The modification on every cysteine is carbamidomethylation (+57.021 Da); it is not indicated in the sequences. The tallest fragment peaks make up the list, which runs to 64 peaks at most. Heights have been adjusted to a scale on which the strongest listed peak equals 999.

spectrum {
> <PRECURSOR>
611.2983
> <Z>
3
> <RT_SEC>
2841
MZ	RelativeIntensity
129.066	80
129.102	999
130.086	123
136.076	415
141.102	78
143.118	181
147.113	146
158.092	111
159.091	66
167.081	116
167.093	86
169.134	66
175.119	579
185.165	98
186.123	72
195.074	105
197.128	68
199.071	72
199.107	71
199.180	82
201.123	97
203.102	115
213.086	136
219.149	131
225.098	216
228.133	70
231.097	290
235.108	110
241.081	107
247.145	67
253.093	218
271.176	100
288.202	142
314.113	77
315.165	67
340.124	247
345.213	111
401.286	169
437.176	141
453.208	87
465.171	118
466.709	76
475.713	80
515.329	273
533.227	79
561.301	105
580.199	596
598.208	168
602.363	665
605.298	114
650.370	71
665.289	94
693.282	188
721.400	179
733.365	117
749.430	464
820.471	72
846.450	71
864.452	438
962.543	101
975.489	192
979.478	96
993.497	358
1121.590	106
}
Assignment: EESHDIKEDFSNLIR
Conf.: 0.99
Mods: none | Chemical formula: C78H122N22O29 | Calculated mass: 1830.8748 Da | Bond coverage: 10 of 14 | Protein: Chromosomal replication initiator protein DnaA (dnaA, Q8XBZ3) | Location: 449-463
Peak labels: 602.363 y5+; 580.199 b5-H2O+; 175.119 y1+; 749.430 y6+; 864.452 y7+; 993.497 y8+; 231.097 a2+; 515.329 y4+; 340.124 int SHD; 253.093 int HD; 225.098 int SH; 975.489 y8-H2O+; 693.282 b6-H2O+; 401.286 y3+; 598.208 b5+; 288.202 y2+; 465.171 b4-H2O+; 605.298 prec-H2O+++; 158.092 y1-NH3+; 235.108 int FS; 241.081 b2-H2O+; 1121.590 y9+; 561.301 y9++; 271.176 y2-NH3+; 453.208 int SHDI; 475.713 b8-H2O++; 533.227 b9-H2O++; 846.450 y7-H2O+; 228.133 int NL; 315.165 int SNL

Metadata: Source organism: Escherichia coli. Digest: trypsin. Mass spectrometer Q Exactive, fragmentation HCD.